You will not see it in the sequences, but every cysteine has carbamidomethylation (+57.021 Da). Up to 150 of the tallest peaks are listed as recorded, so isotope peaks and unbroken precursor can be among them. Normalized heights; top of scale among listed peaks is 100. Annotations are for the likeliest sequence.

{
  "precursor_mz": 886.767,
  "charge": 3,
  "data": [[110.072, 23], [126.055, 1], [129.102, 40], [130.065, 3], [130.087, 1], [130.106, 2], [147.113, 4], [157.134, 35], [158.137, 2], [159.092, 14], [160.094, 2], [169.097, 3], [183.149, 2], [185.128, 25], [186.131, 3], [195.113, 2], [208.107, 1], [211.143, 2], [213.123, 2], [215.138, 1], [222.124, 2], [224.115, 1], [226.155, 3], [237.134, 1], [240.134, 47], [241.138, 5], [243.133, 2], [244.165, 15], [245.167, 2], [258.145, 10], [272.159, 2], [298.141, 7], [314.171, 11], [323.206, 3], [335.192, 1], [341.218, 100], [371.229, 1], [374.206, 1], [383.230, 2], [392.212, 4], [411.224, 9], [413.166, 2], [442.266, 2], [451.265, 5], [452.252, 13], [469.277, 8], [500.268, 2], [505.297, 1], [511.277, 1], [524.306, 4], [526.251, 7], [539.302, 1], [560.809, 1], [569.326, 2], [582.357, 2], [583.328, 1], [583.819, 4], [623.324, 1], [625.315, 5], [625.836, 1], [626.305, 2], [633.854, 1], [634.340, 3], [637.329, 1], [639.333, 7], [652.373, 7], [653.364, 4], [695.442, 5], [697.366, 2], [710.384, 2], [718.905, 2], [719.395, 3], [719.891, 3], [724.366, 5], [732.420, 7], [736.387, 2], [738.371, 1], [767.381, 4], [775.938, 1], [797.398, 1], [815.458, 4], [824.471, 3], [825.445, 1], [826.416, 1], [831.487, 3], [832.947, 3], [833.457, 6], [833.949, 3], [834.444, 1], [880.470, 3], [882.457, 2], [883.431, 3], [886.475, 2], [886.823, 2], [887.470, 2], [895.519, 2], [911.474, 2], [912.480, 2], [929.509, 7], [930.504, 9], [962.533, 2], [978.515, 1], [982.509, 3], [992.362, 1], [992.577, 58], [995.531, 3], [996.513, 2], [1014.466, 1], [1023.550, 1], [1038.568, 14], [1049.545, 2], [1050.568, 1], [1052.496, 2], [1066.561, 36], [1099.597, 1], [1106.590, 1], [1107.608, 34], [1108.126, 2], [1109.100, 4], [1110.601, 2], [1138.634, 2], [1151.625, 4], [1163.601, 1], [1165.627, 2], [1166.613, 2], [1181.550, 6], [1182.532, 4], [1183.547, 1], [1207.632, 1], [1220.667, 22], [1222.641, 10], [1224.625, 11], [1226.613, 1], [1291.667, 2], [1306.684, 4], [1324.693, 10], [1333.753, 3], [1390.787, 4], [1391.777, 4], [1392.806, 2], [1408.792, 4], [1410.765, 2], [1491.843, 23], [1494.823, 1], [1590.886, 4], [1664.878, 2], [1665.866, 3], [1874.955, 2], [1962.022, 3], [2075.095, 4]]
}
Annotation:
* 147.113 = y1 +K
* 335.192 = y3 +ST
* 392.212 = y4 +G
* 505.297 = y5 +L
* 732.420 = y8 +GAV
* 831.487 = y9 +V
* 962.533 = y10 +M
* 1049.545 = y11 +S
* 1106.590 = y12 +G
* 1163.601 = y13 +G
* 1291.667 = y15 +AG
* 637.329 = b6
* 738.371 = b7 +T
* 1052.496 = b10 +DAQ
* 1181.550 = b11 +E
* 129.102 = y1-H2O
* 130.087 = y1-NH3
* 159.092 = y3-H2O^2+
* 374.206 = y4-H2O
* 258.145 = a3
* 710.384 = a7
* 110.072 = imm(H)
* 130.106 = y1-H2O iso1
Proposed sequence: DAVTHLTDAQEWAGGGSMVGAVLGSTK, fairly confident
Modified residues: none; Formula: C113H180N32O40S; Calculated mass: 2657.2755 Da; Bond coverage: 15 of 26; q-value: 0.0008; Species: Brachypodium distachyon

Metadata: In terms of species, the sample is from Brachypodium distachyon. Sample details: material: leaf; health: healthy; extract: co-immunoprecipitation eluate, in-gel trypsin digest. Protease: trypsin. The data come from Q Exactive HF. Charge deconvolution was applied to those fragments whose charge was readable.